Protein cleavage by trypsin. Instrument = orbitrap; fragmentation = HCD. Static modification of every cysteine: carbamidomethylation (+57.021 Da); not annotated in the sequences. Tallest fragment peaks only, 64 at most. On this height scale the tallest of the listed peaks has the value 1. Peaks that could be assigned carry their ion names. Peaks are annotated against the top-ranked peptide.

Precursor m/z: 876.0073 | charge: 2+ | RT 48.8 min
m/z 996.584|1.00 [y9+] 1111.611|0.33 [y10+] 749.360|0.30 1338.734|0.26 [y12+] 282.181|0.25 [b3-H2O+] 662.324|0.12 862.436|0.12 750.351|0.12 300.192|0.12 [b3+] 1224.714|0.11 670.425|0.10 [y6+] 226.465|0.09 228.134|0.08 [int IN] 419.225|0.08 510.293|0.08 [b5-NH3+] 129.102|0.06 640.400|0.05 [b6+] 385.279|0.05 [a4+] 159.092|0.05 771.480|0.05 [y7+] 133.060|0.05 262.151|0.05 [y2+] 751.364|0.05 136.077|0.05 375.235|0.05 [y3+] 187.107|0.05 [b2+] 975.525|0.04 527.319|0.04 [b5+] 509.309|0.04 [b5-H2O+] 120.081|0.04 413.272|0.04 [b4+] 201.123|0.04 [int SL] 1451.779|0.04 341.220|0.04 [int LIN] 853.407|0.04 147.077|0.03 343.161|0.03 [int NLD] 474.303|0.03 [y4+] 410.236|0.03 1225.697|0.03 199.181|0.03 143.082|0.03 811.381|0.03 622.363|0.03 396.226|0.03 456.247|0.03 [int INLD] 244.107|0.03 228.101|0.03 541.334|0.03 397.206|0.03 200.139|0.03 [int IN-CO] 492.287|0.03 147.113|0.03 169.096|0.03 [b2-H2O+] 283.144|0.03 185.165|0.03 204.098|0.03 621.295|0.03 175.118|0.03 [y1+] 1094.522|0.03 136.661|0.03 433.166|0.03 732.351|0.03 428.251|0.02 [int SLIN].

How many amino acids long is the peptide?
Number of residues: 16.

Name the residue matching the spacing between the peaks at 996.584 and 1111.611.
The match is aspartate (D): gap 115.027, residue mass 115.027.

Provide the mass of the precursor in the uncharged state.
From (m/z − 1.00728) × 2 we get 1750.000 Da.

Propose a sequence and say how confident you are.
VSLINLDPQTPVVISR [0.99]

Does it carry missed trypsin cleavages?
No missed sites.

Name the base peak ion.
The signal at m/z 996.584 is annotated y9+: the last 9 residues (PQTPVVISR), charge 1+.